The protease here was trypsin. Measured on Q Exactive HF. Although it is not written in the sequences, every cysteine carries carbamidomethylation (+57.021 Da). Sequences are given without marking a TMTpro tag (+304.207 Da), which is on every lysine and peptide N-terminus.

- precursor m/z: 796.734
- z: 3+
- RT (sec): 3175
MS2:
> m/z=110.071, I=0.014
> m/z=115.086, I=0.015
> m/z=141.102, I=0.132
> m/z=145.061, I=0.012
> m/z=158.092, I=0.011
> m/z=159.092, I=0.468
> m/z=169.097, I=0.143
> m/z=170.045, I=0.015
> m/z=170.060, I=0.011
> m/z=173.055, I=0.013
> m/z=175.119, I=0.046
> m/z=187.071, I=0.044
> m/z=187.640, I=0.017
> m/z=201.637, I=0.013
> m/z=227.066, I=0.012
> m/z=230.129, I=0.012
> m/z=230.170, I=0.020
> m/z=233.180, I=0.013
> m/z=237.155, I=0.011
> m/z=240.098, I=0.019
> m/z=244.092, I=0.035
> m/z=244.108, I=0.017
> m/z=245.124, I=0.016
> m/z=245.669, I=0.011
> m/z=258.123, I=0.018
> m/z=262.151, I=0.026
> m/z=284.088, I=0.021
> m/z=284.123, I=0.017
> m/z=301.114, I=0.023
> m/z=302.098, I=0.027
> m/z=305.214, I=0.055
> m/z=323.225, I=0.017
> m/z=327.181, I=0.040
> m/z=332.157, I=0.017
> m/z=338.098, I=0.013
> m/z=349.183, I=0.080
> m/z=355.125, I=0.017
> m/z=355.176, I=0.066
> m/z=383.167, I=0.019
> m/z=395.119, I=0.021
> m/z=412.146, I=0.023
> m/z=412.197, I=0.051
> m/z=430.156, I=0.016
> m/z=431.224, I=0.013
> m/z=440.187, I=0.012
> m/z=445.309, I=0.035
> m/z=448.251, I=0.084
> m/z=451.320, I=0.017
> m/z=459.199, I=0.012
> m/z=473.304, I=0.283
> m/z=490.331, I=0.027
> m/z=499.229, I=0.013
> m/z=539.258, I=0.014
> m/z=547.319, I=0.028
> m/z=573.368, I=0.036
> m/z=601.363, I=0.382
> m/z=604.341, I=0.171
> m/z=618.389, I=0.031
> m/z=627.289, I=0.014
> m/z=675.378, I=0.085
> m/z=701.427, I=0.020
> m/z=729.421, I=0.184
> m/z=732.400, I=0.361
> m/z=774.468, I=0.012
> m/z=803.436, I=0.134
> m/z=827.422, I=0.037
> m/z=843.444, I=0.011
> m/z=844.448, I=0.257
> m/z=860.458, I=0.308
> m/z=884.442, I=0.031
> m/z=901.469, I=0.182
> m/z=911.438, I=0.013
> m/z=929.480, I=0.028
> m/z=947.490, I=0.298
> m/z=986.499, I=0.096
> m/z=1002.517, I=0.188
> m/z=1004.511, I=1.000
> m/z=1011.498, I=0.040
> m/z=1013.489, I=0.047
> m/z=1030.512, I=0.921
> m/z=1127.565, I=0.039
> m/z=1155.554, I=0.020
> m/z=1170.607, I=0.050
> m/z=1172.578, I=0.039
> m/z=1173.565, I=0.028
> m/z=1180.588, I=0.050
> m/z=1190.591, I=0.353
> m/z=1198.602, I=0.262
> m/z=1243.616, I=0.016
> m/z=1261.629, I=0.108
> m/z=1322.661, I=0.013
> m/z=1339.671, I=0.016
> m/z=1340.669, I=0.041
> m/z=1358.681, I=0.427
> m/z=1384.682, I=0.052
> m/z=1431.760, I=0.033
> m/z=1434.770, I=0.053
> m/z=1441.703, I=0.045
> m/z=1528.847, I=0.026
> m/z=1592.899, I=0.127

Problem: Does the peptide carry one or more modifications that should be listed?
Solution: None.

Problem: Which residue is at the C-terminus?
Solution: Residue: arginine (R).

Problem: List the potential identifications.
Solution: {"PAQQDGEPAWGSGAGAGVVSSR": 0.99}

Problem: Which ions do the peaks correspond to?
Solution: {"175.119": "y1", "262.151": "y2", "349.183": "y3", "448.251": "y4", "547.319": "y5", "604.341": "y6", "675.378": "y7", "732.400": "y8", "803.436": "y9", "860.458": "y10", "947.490": "y11", "1004.511": "y12", "1190.591": "y13", "1261.629": "y14", "1358.681": "y15", "473.304": "b2", "601.363": "b3", "729.421": "b4", "844.448": "b5", "901.469": "b6", "1030.512": "b7", "1127.565": "b8", "1198.602": "b9", "1384.682": "b10", "1441.703": "b11", "158.092": "y1-17", "245.124": "y2-17", "332.157": "y3-17", "431.224": "y4-17", "929.480": "y11-18", "986.499": "y12-18", "1172.578": "y13-18", "1173.565": "y13-17", "1243.616": "y14-18", "1340.669": "y15-18", "827.422": "b5-17", "884.442": "b6-17", "1013.489": "b7-17", "1180.588": "b9-18", "445.309": "a2", "573.368": "a3", "701.427": "a4", "1002.517": "a7", "1170.607": "a9", "141.102": "int(PA-28)", "145.061": "int(GS)", "169.097": "int(PA)", "173.055": "int(DG)", "187.071": "int(GE)", "230.129": "int(AW-28)", "244.092": "int(QD)", "244.108": "int(WG)", "258.123": "int(AW)", "284.088": "int(DGE-18)", "284.123": "int(GEP)", "301.114": "int(QDG)", "302.098": "int(DGE)", "355.176": "int(PAW)", "412.197": "int(PAWG)", "430.156": "int(QDGE)", "499.229": "int(PAWGS)", "159.092": "W immonium", "305.214": "cleaved tag"}

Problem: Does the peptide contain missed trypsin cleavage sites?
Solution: Zero.